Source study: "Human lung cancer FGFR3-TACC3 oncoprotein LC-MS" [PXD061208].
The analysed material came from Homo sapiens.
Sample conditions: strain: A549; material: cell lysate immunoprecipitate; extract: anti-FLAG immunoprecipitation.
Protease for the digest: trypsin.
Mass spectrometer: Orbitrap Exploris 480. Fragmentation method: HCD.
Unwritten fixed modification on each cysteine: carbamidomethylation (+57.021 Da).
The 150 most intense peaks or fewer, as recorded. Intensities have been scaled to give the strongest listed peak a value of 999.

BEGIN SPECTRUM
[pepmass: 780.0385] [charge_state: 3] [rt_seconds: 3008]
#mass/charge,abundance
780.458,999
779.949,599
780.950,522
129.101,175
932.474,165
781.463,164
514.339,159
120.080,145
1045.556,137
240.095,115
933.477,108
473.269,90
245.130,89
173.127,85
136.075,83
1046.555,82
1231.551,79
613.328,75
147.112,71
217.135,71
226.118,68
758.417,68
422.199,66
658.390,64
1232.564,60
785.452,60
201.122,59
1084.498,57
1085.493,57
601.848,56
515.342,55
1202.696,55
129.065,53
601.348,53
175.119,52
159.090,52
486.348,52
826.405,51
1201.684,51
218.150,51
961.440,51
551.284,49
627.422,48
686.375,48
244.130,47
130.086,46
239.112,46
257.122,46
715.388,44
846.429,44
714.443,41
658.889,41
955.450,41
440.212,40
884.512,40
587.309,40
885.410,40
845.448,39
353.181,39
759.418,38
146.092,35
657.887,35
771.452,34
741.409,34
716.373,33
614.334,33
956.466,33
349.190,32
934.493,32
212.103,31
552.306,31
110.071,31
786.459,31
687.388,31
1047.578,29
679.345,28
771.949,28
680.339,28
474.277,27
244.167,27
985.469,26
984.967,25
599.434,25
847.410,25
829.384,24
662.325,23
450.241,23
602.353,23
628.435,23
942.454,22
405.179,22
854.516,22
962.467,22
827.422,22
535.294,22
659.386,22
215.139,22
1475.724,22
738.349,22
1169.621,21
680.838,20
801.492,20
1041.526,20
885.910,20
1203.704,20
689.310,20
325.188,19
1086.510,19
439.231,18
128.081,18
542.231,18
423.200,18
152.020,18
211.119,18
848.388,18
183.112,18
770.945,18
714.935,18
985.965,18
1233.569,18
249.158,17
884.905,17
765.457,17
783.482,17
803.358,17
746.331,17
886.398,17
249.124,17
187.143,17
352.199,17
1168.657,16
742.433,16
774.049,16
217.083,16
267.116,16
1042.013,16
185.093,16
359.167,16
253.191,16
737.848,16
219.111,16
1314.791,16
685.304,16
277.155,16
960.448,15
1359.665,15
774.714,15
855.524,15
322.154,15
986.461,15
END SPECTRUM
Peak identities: 147.112 = y1; 218.150 = y2; 349.190 = y3; 450.241 = y4; 551.284 = y5; 679.345 = y6; 826.405 = y7; 955.450 = y8; 1084.498 = y9; 1231.551 = y10; 1359.665 = y11; 680.339 = y11++; 737.848 = y12++; 803.358 = y13++; 884.905 = y14++; 984.967 = y16++; 257.122 = b2; 129.101 = y1-H2O; 130.086 = y1-NH3; 201.122 = y2-NH3; 662.325 = y6-NH3; 239.112 = b2-H2O; 240.095 = b2-NH3; 352.199 = b3-H2O; 353.181 = b3-NH3; 439.231 = b4-H2O; 440.212 = b4-NH3; 552.306 = b5-H2O; 715.388 = b6-H2O; 716.373 = b6-NH3; 846.429 = b7-H2O; 847.410 = b7-NH3; 961.440 = b8-H2O; 885.410 = b14-H2O++; 774.049 = parent-H2O+++; 405.179 = int(EFQ); 120.080 = imm. F; 136.075 = imm. Y; 680.838 = y11++ isotope; 738.349 = y12++ isotope; 885.910 = b14-H2O++ isotope; 985.469 = y16++ isotope; 985.965 = y16++ 2nd isotope; 986.461 = y16++ 3rd isotope; 1085.493 = y9 isotope; 1232.564 = y10 isotope; 1233.569 = y10 2nd isotope
Suggested sequence: QQLSLYMDKFEEFQTTMAK [high]
Mods: none
Molecular formula: C104H160N24O33S2
Share of listed intensity explained: 25%
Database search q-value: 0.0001
Source protein: Gamma-taxilin (TXLNG, Q9NUQ3)
Species: Homo sapiens
Stretches of unproven order: S4-L5